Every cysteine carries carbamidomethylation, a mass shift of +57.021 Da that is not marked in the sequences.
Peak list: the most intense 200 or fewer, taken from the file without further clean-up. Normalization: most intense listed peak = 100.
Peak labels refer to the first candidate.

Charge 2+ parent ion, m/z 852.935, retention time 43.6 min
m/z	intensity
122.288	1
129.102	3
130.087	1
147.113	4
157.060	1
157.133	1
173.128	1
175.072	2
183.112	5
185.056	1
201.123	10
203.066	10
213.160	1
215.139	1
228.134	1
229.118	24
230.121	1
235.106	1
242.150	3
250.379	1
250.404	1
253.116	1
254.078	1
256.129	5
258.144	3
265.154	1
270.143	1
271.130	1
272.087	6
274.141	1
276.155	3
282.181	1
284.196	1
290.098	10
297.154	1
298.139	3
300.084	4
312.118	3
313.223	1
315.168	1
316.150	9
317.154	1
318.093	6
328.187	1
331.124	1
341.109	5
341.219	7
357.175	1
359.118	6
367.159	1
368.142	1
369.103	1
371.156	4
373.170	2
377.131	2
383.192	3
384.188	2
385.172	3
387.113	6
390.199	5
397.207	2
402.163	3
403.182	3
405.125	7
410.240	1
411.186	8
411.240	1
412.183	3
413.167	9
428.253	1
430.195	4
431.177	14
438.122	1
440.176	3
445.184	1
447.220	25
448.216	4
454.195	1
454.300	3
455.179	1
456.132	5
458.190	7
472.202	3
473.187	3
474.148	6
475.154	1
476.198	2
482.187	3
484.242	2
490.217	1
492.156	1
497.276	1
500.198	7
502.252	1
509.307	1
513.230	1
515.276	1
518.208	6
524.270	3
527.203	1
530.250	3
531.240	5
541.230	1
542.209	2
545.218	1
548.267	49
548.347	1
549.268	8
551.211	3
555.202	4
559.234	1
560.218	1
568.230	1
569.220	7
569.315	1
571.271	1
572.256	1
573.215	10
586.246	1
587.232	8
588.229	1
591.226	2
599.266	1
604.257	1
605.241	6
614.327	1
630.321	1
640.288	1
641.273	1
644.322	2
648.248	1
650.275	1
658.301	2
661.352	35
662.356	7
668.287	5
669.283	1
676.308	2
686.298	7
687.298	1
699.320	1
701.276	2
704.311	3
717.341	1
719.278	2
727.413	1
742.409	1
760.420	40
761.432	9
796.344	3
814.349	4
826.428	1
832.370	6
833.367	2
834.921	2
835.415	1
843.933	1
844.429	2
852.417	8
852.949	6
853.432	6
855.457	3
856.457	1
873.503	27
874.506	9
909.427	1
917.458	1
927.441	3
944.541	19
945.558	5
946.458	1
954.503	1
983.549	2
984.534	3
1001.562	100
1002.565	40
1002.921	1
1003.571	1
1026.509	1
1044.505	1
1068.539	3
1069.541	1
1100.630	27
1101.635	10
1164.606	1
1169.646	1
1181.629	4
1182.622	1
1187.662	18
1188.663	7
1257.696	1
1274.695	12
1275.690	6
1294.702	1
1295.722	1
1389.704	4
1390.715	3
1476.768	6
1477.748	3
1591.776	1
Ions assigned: 129.102 (y1-H2O); 130.087 (y1-NH3); 147.113 (y1); 157.060 (SS-H2O internal); 175.072 (SS internal); 185.056 (DS-H2O internal); 201.123 (a2); 203.066 (DS internal); 213.160 (IV internal); 215.139 (IT internal); 228.134 (VGA internal); 229.118 (b2); 230.121 (b2 iso1); 242.150 (GAI internal); 256.129 (SSV-H2O internal); 258.144 (y2-H2O); 272.087 (SDS-H2O internal); 274.141 (SSV internal); 276.155 (y2); 284.196 (AIV internal); 290.098 (SDS internal); 298.139 (b3-H2O); 300.084 (DSD-H2O internal); 315.168 (SVGA internal); 316.150 (b3); 317.154 (b3 iso1); 318.093 (DSD internal); 341.219 (VGAI internal); 373.170 (y3-NH3); 377.131 (SDSS internal); 390.199 (y3); 402.163 (TGNE internal); 403.182 (a4); 405.125 (DSDS internal); 413.167 (b4-H2O); 428.253 (y8-H2O++); 430.195 (y4-NH3); 431.177 (b4); 447.220 (y4); 490.217 (a5); 500.198 (b5-H2O); 518.208 (b5); 531.240 (y5-NH3); 548.267 (y5); 549.268 (y5 iso1); 587.232 (b6-H2O); 605.241 (b6); 644.322 (y6-NH3); 661.352 (y6); 662.356 (y6 iso1); 686.298 (b7-H2O); 687.298 (b7-H2O iso1); 704.311 (b7); 742.409 (y7-H2O); 760.420 (y7); 832.370 (b9); 833.367 (b9 iso1); 843.933 (parent-H2O++); 844.429 (parent-NH3++); 873.503 (y8); 874.506 (y8 iso1); 927.441 (b10-H2O); 944.541 (y9); 983.549 (y10-H2O); 984.534 (y10-NH3); 1001.562 (y10); 1002.565 (y10 iso1); 1003.571 (y10 iso2); 1026.509 (b11-H2O); 1100.630 (y11); 1101.635 (y11 iso1); 1169.646 (y12-H2O); 1187.662 (y12); 1188.663 (y12 iso1); 1274.695 (y13); 1275.690 (y13 iso1); 1591.776 (y16)
Peptide: LDSDSSVGAIVITGNEK
Conf.: 99%
Chemical formula: C71H121N19O29; Matched intensity: 71%; Cleavages seen: 16 of 16; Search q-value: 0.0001; Source protein: Probable enoyl-CoA hydratase, mitochondrial (PSYICH_LOCUS2354, A0A9P0G7N4); Position in protein: 83-99; Protein's organism: Psylliodes chrysocephalus

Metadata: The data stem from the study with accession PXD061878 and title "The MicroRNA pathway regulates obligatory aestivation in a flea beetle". Derived from Psylliodes chrysocephalus. Sample details: material: whole body, adult females (pool of 4). The digest was prepared with trypsin. MS instrument: Q Exactive | fragmentation: HCD.